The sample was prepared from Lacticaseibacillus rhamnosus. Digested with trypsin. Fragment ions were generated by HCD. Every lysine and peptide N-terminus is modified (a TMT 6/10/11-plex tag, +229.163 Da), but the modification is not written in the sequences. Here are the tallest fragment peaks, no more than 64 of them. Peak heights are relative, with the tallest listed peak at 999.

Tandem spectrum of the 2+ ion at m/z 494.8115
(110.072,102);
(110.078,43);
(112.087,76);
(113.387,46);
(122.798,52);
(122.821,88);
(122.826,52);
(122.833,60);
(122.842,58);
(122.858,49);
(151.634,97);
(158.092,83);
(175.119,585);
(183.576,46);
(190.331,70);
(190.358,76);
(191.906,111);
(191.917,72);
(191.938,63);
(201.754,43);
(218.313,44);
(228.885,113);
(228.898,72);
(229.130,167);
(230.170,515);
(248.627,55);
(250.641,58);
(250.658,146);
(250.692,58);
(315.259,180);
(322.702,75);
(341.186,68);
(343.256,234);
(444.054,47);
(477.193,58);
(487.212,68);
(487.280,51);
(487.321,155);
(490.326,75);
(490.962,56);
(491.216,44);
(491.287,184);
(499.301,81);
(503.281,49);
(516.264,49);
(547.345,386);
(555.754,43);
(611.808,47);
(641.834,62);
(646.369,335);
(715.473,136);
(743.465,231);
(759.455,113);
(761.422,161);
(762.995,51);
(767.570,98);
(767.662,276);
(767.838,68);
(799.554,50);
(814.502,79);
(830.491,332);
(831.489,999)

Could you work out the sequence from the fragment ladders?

With m/z 494.8115 and charge 2+, the precursor has a neutral mass of 987.608 Da.

Take water plus a proton (19.018) as the start and read the y series from the C-terminus:
y1 175.119: +156.101 = R
y 499.301: +324.182 = a gap that this step does not resolve
y 646.369: +147.068 = F
Mass difference, last y ion to MH+: 342.25 = L/I with the terminal +229.16

The b series goes from the N-terminus, and its starting value is a proton (1.007):
b1 343.256: +342.249 = L/I with the terminal +229.16
b2 490.326: +147.070 = F
b3 547.345: +57.019 = G
b5 743.465: +196.120 = a gap that may be P + V (this step gives no order)
b6 814.502: +71.037 = A
Final b -> MH+ less water: 156.10 = R

Result: LFG<196.120>AR, incomplete where a mass is shown. Any L could be I.

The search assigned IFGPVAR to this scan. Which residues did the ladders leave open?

Gap 196.120 -> PV (196.121)
Total: 987.607 Da calculated, 987.608 Da from the precursor.

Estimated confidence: 90%
Peak annotations: 175.119 -> y1 | 230.170 -> cleaved tag | 547.345 -> b3 | 646.369 -> y6 | 343.256 -> b1 | 743.465 -> b5 | 315.259 -> a1 | 229.130 -> y2-NH3 | 715.473 -> a5 | 158.092 -> y1-NH3 | 499.301 -> y5 | 814.502 -> b6 | 112.087 -> imm(R-NH3) | 490.326 -> b2